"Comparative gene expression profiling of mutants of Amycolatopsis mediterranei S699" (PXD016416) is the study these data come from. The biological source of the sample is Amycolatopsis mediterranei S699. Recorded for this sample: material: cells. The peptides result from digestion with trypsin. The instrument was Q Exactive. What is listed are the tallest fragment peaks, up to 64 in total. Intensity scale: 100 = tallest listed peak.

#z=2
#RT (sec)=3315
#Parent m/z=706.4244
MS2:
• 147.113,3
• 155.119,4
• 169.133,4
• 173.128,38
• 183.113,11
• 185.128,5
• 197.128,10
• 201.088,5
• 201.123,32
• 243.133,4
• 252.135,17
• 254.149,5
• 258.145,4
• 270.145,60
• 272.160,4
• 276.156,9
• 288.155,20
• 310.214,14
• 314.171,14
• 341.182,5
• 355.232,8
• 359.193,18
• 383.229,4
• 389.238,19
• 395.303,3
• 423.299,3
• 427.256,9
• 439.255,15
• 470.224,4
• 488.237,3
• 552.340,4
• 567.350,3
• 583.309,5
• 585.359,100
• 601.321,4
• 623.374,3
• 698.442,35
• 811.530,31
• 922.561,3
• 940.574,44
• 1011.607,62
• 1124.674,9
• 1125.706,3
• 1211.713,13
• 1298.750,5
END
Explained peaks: 147.11 -> y1+ | 276.16 -> y2+ | 389.24 -> y3+ | 585.36 -> y5+ | 698.44 -> y6+ | 811.53 -> y7+ | 940.57 -> y8+ | 1011.61 -> y9+ | 1124.67 -> y10+ | 1211.71 -> y11+ | 1298.75 -> y12+ | 201.12 -> b2+ | 288.16 -> b3+ | 601.32 -> b6+ | 258.15 -> y2-H2O+ | 567.35 -> y5-H2O+ | 922.56 -> y8-H2O+ | 183.11 -> b2-H2O+ | 270.15 -> b3-H2O+ | 383.23 -> b4-H2O+ | 583.31 -> b6-H2O+ | 173.13 -> a2+ | 169.13 -> internal PV-CO | 185.13 -> internal LA | 197.13 -> internal PV | 201.09 -> internal AE | 243.13 -> internal EL | 254.15 -> internal SLA-H2O | 272.16 -> internal SLA | 310.21 -> internal LPV | 314.17 -> internal LAE | 359.19 -> internal SSLA | 423.30 -> internal LLPV | 427.26 -> internal LAEL | 439.26 -> internal PVLE
Assignment: ISSLAELLPVLEK (0.99)
PTMs: none; Elemental formula: C65H114N14O20; Matched intensity: 92%; Bonds covered: 11 of 12; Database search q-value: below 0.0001; Protein match: Chaperonin GroEL (groEL, A0A9R0U687); Location: 225-237; Neutral mass: 1410.834 Da